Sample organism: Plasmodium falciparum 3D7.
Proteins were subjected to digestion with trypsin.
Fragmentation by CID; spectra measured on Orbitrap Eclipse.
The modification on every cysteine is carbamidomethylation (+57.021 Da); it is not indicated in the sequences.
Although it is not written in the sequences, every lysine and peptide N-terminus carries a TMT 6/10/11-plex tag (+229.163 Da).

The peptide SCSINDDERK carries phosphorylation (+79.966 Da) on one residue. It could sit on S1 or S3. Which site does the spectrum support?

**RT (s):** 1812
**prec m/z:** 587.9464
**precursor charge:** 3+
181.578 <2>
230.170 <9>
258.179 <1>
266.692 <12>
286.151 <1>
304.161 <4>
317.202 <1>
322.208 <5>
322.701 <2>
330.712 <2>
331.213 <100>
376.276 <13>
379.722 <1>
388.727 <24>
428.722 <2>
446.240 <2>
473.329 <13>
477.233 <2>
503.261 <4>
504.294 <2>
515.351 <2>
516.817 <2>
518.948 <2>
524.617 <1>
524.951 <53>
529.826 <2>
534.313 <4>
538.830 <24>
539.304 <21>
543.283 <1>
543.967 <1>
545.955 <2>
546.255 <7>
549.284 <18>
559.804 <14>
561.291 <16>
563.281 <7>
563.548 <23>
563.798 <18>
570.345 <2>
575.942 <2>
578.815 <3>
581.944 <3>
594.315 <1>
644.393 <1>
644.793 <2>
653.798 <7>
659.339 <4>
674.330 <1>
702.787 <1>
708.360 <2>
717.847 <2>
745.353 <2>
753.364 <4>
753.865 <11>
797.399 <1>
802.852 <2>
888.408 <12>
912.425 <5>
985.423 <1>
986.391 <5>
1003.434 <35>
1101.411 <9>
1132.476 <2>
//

With the modification at S3, the peptide reads SCS[Phospho]INDDERK. Evidence: b1+ at 317.202 and b2+ at 477.233. Fits S3. Does not fit S1.

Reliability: 99%
Ion assignments: 376.28 is y1+; 266.69 is y2++; 331.21 is y3++; 388.73 is y4++; 446.24 is y5++; 503.26 is y6++; 559.80 is y7++; 317.20 is b1+; 477.23 is b2+; 986.39 is b6+; 1101.41 is b7+; 515.35 is y2-NH3+; 258.18 is y2-NH3++; 644.39 is y3-NH3+; 322.21 is y3-H2O++; 322.70 is y3-NH3++; 379.72 is y4-H2O++; 594.32 is y8-H3PO4++; 674.33 is y9-H3PO4++; 546.26 is b3-H3PO4+; 659.34 is b4-H3PO4+; 888.41 is b6-H3PO4+; 1003.43 is b7-H3PO4+; 1132.48 is b8-H3PO4+; 644.79 is b9-H3PO4++; 581.94 is prec-H2O+++; 286.15 is internal ER; 230.17 is intact tag